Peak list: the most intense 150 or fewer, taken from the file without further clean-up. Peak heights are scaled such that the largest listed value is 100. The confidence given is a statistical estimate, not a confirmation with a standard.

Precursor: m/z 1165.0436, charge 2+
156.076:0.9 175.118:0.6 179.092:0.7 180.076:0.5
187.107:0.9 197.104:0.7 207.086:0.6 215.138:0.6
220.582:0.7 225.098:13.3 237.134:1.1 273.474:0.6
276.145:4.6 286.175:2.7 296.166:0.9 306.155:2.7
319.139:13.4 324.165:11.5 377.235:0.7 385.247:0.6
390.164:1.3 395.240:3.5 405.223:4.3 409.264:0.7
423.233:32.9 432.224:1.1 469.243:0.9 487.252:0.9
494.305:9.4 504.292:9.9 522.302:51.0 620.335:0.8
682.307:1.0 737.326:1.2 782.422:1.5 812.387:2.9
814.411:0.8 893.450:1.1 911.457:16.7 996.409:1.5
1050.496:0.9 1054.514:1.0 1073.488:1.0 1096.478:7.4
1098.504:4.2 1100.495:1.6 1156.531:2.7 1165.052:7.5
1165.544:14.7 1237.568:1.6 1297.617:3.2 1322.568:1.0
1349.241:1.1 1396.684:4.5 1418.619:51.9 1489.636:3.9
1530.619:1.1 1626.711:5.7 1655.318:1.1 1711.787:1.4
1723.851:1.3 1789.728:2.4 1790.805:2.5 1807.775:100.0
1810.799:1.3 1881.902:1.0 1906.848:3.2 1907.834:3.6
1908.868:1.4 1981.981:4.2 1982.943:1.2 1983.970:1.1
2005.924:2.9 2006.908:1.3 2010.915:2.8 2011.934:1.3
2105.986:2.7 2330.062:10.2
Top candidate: HSVVVPYEPPEVGSDCTTIHY
Confidence: 99%
Competing matches: n/a
Modifications: none | Error: -0.3 ppm | Explained intensity: 74% | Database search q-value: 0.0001 | Protein: Cellular tumor antigen p53 (TP53, P04637) | Species: Homo sapiens | Order taken from the database: H1-S2, P6-Y7, P9-V12, G13-D15, C16-T18, H20-Y21
Peak labels: 187.107 internal-SV | 197.104 a2 | 207.086 b2-H2O | 215.138 internal-TI | 225.098 b2 | 286.175 internal-SVV | 306.155 b3-H2O | 319.139 y2 | 324.165 b3 | 390.164 internal-PYE | 395.240 a4 | 405.223 b4-H2O | 423.233 b4 | 432.224 y3 | 494.305 a5 | 504.292 b5-H2O | 522.302 b5 | 737.326 y6 | 782.422 b7 | 893.450 b8-H2O | 911.457 b8 | 996.409 y9 | 1156.531 precursor-NH3^2 | 1418.619 y13 | 1807.775 y16 | 1906.848 y17 | 2005.924 y18

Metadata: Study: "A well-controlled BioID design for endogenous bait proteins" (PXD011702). Taxonomy: Homo sapiens. Sample details: strain: HCT116; material: cells; treatment: doxorubicin and biotin; dose: doxorubicin 1 µM; biotin 50 µM; time: 24 h; medium: McCoy's 5A with dialyzed FBS; extract: streptavidin enrichment of biotinylated proteins. The digestion used trypsin. Tandem mass spectra were obtained on Q Exactive. The peak lists were processed by MaxQuant, which moves fragments of known charge to their 1+ m/z.